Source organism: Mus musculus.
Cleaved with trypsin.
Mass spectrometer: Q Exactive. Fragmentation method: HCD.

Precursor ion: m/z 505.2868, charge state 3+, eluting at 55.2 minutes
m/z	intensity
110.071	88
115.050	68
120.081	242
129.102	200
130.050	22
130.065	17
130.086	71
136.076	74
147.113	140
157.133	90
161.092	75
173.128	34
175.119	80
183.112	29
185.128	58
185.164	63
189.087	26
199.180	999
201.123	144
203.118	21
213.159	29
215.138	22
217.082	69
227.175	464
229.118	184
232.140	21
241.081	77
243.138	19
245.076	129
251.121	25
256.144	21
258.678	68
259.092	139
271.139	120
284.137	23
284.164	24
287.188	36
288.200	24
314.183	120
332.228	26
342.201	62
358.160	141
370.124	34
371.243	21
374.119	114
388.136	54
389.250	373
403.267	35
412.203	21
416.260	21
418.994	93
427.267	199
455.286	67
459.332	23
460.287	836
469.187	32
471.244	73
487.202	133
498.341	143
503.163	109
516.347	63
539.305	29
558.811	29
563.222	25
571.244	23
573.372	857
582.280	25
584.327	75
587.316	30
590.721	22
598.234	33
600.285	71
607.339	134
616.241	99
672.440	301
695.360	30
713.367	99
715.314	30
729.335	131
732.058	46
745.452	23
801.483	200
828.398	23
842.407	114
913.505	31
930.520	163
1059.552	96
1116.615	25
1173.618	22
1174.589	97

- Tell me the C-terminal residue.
  Lysine, i.e. K.

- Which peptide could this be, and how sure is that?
  LLLDEEEVLAK[GG]K, probability 99%

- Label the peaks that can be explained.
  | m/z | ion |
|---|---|
| 129.10 | y1-H2O |
| 130.09 | y1-NH3 |
| 147.11 | y1 |
| 157.13 | int LA-CO |
| 185.13 | int LA |
| 185.16 | int VL-CO |
| 199.18 | a2 |
| 201.12 | int LD-CO |
| 213.16 | int VL |
| 217.08 | int DE-CO |
| 227.18 | b2 |
| 229.12 | int LD |
| 241.08 | int EE-H2O |
| 245.08 | int DE |
| 259.09 | int EE |
| 287.19 | y4++ |
| 314.18 | int AK[GG] |
| 342.20 | int LLD |
| 358.16 | int LDE |
| 370.12 | int EEE-H2O |
| 374.12 | int DEE |
| 388.14 | int EEE |
| 389.25 | y2 |
| 427.27 | int LAK[GG] |
| 455.29 | b4 |
| 460.29 | y3 |
| 471.24 | int LLDE |
| 487.20 | int LDEE |
| 503.16 | int DEEE |
| 573.37 | y4 |
| 584.33 | b5 |
| 672.44 | y5 |
| 695.36 | b6-H2O |
| 713.37 | b6 |
| 801.48 | y6 |
| 842.41 | b7 |
| 913.51 | y7-NH3 |
| 930.52 | y7 |
| 1059.55 | y8 |
| 1174.59 | y9 |

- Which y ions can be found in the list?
  y1, y2, y3, y4, y5, y6, y7, y8 and y9.

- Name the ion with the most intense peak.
  m/z 199.180: a2, the first 2 residues (LL), charge 1+, minus CO.

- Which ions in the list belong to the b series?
  b2, b4, b5, b6 and b7.

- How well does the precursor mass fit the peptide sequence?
  Since the calculated m/z is 505.2873, the error works out to -0.9 ppm.